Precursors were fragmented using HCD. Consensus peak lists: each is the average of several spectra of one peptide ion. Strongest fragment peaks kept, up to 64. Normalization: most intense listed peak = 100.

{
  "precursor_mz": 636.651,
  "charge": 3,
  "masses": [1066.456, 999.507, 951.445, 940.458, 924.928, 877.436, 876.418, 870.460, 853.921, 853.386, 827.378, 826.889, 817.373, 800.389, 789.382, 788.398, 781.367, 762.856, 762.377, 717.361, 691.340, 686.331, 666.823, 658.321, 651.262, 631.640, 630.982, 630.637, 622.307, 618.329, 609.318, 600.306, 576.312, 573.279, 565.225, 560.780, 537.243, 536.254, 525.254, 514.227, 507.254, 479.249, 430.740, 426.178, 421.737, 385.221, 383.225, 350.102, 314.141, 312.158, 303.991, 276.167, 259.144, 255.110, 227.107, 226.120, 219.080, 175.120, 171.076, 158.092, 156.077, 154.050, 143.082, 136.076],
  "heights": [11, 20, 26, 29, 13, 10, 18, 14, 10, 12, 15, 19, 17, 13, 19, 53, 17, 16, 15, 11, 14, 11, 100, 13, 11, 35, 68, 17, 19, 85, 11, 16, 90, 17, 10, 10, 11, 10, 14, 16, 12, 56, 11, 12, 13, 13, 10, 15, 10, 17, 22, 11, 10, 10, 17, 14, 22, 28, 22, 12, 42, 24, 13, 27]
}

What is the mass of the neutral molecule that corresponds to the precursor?
From (m/z − 1.00728) × 3 we get 1906.931 Da.

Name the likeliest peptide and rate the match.
1. RVEGMLRDYPDTQATR | firm, 99%

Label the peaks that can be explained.
136.076 Y immonium, 158.092 y1-NH3, 175.120 y1, 259.144 y2-NH3, 276.167 y2, 385.221 b3, 421.737 b7^2+, 479.249 b8^2+, 560.780 b9^2+, 573.279 b5, 576.312 y5, 600.306 b10-H2O^2+, 609.318 b10^2+, 630.637 p-H2O^3+, 630.982 p-NH3^3+, 658.321 b11-NH3^2+, 666.823 b11^2+, 691.340 y6, 717.361 b12^2+, 762.377 y13^2+, 781.367 b13^2+, 788.398 y7, 826.889 y14^2+, 827.378 y14^2+ M+1, 876.418 y15^2+, 940.458 b8-NH3, 951.445 y8, 1066.456 y9

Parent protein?
Outer membrane protein assembly factor BamD (bamD, P0AC02), residues 197 to 212.